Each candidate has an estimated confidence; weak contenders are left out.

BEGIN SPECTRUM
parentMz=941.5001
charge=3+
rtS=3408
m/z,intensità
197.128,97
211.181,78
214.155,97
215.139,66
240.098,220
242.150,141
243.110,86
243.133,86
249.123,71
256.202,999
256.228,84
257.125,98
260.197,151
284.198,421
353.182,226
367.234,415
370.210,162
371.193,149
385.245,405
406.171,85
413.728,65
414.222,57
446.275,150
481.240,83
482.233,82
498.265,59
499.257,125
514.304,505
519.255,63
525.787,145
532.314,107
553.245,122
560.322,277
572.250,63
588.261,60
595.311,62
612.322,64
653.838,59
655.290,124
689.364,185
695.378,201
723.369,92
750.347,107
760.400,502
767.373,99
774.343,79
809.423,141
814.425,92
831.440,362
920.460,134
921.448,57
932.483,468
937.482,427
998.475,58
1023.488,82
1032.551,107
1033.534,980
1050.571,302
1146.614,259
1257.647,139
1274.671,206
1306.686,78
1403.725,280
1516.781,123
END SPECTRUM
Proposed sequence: (+57.02)-IITFYNQLQQLEQITTAAENWLK
Probability correct: 0.75
Precursor neutral mass: 2821.478 Da
Explained peaks: int. IT-H2O (197.128) | int. QL-CO (214.155) | int. IT (215.139) | int. QL (242.150) | int. NQ (243.110) | int. LE (243.133) | int. TF (249.123) | a2 (256.202) | int. QQ (257.125) | y2 (260.197) | b2 (284.198) | int. QLE-H2O (353.182) | b3-H2O (367.234) | int. QLQ (370.210) | int. QLE (371.193) | b3 (385.245) | int. YNQ (406.171) | y3 (446.275) | int. QLQQ (498.265) | b4-H2O (514.304) | int. YNQL (519.255) | b4 (532.314) | int. FYNQ (553.245) | y4 (560.322) | y5 (689.364) | b5 (695.378) | y6 (760.400) | b6 (809.423) | y7 (831.440) | b7-NH3 (920.460) | y8 (932.483) | b7 (937.482) | b8-H2O (1032.551) | y9 (1033.534) | b8 (1050.571) | y10 (1146.614) | y11-NH3 (1257.647) | y11 (1274.671) | b10 (1306.686) | y12 (1403.725)

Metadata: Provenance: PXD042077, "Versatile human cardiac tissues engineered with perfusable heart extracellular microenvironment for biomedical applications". The sample originates from Sus scrofa domesticus. Conditions of this sample: material: decellularized heart extracellular matrix hydrogel. Digestion of the proteins employed trypsin. These are HCD spectra acquired on Q Exactive HF.